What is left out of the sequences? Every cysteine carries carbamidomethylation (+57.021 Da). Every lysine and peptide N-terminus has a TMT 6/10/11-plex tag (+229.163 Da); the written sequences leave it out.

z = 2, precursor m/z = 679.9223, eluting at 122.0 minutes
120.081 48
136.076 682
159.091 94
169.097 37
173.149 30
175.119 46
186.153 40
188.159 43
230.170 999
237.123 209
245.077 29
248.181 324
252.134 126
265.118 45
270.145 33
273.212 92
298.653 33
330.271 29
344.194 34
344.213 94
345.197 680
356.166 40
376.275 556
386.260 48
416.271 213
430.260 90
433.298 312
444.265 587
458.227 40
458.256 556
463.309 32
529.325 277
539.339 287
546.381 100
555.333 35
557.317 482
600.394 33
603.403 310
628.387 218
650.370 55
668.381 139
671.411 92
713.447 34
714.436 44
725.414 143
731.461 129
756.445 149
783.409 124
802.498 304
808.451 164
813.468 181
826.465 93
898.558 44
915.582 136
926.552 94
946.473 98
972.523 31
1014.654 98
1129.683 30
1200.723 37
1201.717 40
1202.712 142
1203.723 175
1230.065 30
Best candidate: DVIAQGIGK (high, 99%)
Modified residues: only the fixed ones
Error: -2.5 ppm
Bonds covered: 8 of 8
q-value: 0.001
Species: Homo sapiens
Measured neutral mass: 1357.830 Da
What each peak is: tag ion (230.170) | b1 (345.197) | y1 (376.275) | a2 (416.271) | y2 (433.298) | b2 (444.265) | b3-H2O (539.339) | y3 (546.381) | a4 (600.394) | y4 (603.403) | b4 (628.387) | precursor-NH3(2+) (671.411) | y5-NH3 (714.436) | y5 (731.461) | b5 (756.445) | y6 (802.498) | b6 (813.468) | y7-NH3 (898.558) | y7 (915.582) | b7 (926.552) | y8 (1014.654)

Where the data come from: Sample: Homo sapiens. Cleavage enzyme: trypsin. The measurements used Q Exactive as the mass spectrometer and HCD for fragmentation.